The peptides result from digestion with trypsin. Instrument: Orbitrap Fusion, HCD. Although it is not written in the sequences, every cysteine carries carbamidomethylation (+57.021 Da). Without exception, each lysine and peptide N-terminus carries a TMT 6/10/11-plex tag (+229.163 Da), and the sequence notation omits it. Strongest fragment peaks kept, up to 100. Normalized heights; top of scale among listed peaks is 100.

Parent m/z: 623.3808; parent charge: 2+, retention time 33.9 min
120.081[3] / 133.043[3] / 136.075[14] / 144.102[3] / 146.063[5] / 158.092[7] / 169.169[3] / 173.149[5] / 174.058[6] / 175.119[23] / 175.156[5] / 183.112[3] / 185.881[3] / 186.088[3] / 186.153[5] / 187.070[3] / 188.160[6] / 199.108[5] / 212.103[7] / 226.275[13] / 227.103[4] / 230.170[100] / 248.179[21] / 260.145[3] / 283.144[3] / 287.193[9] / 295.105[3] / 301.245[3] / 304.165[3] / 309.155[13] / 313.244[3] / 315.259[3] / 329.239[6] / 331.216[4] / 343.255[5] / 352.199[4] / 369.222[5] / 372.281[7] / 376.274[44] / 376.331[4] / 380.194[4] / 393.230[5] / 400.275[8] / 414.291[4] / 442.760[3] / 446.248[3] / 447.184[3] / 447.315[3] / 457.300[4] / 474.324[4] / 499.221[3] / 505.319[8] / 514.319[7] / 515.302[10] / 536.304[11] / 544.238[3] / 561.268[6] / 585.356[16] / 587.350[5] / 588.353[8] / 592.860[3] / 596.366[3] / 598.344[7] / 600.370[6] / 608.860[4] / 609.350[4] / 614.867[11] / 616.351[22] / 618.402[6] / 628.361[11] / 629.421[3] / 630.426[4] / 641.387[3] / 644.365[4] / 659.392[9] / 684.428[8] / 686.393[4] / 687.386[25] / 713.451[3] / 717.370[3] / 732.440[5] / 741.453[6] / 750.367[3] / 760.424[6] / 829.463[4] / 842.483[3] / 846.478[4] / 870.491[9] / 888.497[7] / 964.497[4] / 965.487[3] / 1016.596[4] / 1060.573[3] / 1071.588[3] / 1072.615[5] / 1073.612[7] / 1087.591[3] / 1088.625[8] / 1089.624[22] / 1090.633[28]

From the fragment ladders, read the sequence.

In neutral form, the 2+ precursor at m/z 623.3808 has a mass of 1244.747 Da.

Reading the y ions from the C-terminus, with water plus a proton (19.018) as the start:
y1 376.274: +357.256 = K(+229.16)
y2 505.319: +129.045 = E
y3 618.402: +113.083 = L/I
y4 732.440: +114.038 = N
The last y ion falls 513.31 short of MH+, which corresponds to a gap, perhaps Q + R, after taking off the terminal +229.16

b ladder, read from the N-terminal end, beginning with a proton (1.007):
b1 343.255: +342.248 = L/I with the terminal +229.16
b2 457.300: +114.045 = N
b3 514.319: +57.019 = G
b4 628.361: +114.042 = N
b5 741.453: +113.092 = L/I
b6 870.491: +129.038 = E
What is left from the last b ion to MH+ less water: 357.25 = K(+229.16)

For the matched peptide, LNGNLEK, the calculated mass is 1244.749 Da. The ladders do not distinguish L from I.

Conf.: very likely, 95%
Peaks accounted for:
m/z 230.170: intact tag
m/z 376.274: y1+
m/z 614.867: p-NH3++
m/z 628.361: b4+
m/z 870.491: b6+
m/z 505.319: y2+
m/z 514.319: b3+
m/z 741.453: b5+
m/z 600.370: a4+
m/z 618.402: y3+
m/z 343.255: b1+
m/z 732.440: y4+
m/z 457.300: b2+
m/z 315.259: a1+
m/z 713.451: a5+